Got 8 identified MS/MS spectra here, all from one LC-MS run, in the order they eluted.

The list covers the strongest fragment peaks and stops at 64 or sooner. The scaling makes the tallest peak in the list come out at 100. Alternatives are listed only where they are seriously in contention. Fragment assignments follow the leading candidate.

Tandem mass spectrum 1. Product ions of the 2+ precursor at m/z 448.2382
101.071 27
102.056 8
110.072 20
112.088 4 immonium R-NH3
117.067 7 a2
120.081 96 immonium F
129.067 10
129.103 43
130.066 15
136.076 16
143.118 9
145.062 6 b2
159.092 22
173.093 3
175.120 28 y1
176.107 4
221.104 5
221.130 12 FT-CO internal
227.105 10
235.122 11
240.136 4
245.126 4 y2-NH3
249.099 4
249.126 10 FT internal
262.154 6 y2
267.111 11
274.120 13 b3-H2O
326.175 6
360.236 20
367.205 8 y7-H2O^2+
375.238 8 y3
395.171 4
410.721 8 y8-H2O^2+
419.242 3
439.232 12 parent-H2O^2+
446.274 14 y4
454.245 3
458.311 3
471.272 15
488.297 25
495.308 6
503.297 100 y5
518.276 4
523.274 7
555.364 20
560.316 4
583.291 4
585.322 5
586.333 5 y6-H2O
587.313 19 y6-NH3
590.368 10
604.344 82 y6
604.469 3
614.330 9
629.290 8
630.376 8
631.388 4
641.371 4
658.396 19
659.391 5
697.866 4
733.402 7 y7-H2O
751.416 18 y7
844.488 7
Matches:
1. GSFTGALSR: high, 99%
Theoretical neutral mass: 894.4559 Da; Protein's organism: Acididesulfobacillus acetoxydans
Likely interfering peptide: GAEHPHLAQKPEVWAVQGKR [z=5] - b2 129.07, y3 360.24, b4 395.17, y4 488.30, y7 844.49

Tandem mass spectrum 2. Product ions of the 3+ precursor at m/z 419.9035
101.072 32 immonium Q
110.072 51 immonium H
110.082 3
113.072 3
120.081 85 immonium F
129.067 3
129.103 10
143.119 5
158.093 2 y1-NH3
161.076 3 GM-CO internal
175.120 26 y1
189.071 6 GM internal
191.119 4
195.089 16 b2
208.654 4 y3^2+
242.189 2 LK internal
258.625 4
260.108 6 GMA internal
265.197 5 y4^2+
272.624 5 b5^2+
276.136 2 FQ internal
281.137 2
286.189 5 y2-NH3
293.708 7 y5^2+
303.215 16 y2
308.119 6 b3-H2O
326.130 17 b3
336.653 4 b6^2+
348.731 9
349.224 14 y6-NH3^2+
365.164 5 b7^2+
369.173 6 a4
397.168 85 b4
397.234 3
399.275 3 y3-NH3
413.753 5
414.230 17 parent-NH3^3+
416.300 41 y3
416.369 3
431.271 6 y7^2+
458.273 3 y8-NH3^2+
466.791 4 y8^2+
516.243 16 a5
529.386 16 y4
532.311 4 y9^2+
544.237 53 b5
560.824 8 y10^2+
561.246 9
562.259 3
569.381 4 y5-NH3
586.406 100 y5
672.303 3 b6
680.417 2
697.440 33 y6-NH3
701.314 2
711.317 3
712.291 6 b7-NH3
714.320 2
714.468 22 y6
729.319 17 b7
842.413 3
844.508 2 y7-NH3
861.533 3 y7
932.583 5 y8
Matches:
1. HGMAFQGLLKR: high, 99%
Theoretical neutral mass: 1256.6812 Da; Protein's organism: Acididesulfobacillus acetoxydans

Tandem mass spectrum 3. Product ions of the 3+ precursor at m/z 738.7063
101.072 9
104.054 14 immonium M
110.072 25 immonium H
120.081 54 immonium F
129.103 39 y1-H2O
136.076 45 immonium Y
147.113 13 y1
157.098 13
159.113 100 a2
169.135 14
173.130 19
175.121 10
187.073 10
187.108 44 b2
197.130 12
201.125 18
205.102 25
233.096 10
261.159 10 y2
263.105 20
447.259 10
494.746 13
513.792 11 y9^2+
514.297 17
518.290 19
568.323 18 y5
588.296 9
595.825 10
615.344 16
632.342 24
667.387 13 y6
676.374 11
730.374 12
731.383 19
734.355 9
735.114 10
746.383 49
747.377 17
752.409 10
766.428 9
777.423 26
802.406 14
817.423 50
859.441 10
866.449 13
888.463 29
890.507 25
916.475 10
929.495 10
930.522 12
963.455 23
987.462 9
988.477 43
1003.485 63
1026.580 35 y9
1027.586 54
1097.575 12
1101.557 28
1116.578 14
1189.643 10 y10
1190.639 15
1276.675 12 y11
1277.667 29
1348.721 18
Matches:
1. SVFDMSTVASYPYVVHAVNK: fairly high, 90%
Theoretical neutral mass: 2213.0827 Da; Protein's organism: Acididesulfobacillus acetoxydans

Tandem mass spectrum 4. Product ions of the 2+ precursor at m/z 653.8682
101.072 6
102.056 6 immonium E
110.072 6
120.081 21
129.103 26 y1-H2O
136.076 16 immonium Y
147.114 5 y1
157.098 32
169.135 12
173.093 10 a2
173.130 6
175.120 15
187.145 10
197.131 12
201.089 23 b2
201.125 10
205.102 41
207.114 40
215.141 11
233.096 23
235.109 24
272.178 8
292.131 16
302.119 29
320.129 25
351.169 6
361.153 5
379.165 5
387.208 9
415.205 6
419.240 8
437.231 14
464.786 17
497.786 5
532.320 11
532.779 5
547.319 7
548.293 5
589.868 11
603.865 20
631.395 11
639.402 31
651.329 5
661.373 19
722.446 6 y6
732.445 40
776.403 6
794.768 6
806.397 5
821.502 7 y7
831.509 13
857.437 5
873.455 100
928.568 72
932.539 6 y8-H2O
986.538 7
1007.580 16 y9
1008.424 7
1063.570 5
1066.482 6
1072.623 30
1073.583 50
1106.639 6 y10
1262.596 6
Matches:
1. AEVGEVYLVVTK: fairly high, 90%
Theoretical neutral mass: 1305.7180 Da; Protein's organism: Acididesulfobacillus acetoxydans
Likely interfering peptide: TMSLPDELMIR [z=2] - y1 175.12, b2 233.10, b3 320.13, y5 661.37, y6 776.40, y7 873.46, y8 986.54

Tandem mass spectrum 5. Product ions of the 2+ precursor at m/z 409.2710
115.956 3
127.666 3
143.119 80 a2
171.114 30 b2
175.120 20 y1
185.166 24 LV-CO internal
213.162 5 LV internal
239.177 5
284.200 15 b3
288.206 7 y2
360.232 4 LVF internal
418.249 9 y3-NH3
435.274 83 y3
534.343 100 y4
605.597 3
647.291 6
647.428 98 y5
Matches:
1. GLLVFLR: high, 99%
Theoretical neutral mass: 816.5222 Da; Protein's organism: Acididesulfobacillus acetoxydans

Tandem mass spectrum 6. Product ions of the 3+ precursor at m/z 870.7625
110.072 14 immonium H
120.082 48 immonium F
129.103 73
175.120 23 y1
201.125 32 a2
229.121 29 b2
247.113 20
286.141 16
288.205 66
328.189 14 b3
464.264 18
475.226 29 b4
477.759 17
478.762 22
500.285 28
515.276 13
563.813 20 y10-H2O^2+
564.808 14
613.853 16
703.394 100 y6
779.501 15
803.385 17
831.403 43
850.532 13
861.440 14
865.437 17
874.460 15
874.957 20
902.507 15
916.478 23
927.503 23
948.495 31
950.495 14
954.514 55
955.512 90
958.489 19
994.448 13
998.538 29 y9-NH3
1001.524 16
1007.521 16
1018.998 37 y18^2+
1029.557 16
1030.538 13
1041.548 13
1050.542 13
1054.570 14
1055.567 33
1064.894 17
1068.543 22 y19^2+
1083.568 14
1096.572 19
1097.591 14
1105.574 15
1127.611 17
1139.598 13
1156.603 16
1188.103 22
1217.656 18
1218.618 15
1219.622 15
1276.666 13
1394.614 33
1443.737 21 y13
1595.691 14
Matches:
1. DIVM(ox)VPLMHDSPDELAQPFGQVR: fairly high, 90%
Theoretical neutral mass: 2609.2618 Da; Protein's organism: Acididesulfobacillus acetoxydans

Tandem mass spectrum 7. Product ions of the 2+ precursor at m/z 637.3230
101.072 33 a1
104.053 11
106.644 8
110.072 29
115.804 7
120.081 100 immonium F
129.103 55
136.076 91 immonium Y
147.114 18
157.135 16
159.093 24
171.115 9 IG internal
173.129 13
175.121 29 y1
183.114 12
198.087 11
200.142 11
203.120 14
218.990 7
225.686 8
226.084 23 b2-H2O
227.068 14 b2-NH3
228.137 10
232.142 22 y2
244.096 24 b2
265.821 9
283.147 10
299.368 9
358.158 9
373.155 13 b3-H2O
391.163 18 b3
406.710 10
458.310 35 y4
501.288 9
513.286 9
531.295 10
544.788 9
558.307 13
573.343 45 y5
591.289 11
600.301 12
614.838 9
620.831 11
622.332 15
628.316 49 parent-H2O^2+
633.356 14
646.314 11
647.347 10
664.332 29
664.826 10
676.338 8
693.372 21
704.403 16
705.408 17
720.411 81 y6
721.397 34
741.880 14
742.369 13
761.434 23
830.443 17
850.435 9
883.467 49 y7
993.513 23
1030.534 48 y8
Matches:
1. QDFYFDLIGR: fairly high, 90%
Theoretical neutral mass: 1272.6139 Da; Protein's organism: Acididesulfobacillus acetoxydans

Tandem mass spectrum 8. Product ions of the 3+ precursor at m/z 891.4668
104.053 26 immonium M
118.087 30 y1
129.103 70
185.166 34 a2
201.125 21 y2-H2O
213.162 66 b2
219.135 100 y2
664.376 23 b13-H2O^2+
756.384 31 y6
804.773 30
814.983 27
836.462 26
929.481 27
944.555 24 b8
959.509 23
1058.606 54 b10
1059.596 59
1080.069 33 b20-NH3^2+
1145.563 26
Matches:
1. VLVEKFDIGGISSVEDDLKMFMTV: fairly high, 90%
Theoretical neutral mass: 2671.3489 Da; Protein's organism: Acididesulfobacillus acetoxydans

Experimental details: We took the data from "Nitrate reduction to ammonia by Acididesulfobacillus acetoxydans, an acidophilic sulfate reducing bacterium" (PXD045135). Sample species: Acididesulfobacillus acetoxydans. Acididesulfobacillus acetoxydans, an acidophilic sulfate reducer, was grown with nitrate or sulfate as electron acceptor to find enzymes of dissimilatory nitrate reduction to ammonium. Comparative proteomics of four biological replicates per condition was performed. The sample: strain: DSM 29876; material: cells; medium: anoxic basal medium with glycerol and yeast extract; time: mid-exponential phase; treatment: nitrate as electron acceptor (20 mM nitrate). The peptides come from proteins digested with trypsin. Instrument and fragmentation method: Orbitrap Exploris 480, HCD.